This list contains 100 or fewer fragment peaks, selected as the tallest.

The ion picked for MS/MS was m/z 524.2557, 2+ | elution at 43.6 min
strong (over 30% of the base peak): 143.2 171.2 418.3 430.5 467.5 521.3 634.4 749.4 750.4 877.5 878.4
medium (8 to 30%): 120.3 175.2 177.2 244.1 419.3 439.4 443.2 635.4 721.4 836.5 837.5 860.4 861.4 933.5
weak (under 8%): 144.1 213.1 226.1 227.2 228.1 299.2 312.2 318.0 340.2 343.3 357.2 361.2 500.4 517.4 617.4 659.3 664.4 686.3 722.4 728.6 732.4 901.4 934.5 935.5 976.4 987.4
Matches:
1. AVQDLCGWR (prob. 0.99)
Modifications: none
Chemical formula: C45H70N14O13S
Matched intensity: 65%
Bonds covered: 8 of 8
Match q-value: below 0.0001
Protein match: Protein RCC2 (Rcc2, Q8BK67)
Protein positions: 421-429
Organism: Mus musculus
Residues the ladder does not order: none
Marked peaks: y7+ at 877.5 | a2+ at 143.2 | y6+ at 749.4 | y7+ 13C at 878.4 | y4+ at 521.3 | y5+ at 634.4 | y6+ 13C at 750.4 | b2+ at 171.2 | y3+ at 418.3 | y7-NH3+ at 860.4 | y5+ 13C at 635.4 | y1+ at 175.2 | y7-NH3+ 13C at 861.4 | y7++ at 439.4 | y3+ 13C at 419.3 | b3+ at 299.2 | y5++ at 318.0 | y2+ at 361.2 | y2-H2O+ at 343.3 | a7+ at 659.3 | y6-NH3+ at 732.4 | y5-NH3+ at 617.4 | y8+ at 976.4

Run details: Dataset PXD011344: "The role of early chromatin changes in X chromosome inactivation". The biological source of the sample is Mus musculus. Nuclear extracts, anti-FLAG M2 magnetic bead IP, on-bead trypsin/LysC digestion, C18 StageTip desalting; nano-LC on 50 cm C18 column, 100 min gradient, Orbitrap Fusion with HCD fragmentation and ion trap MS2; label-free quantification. The digestion used trypsin. Tandem mass spectra were obtained on Orbitrap Fusion by means of HCD fragmentation. MS2 resolution: low (0.5 m/z tolerance).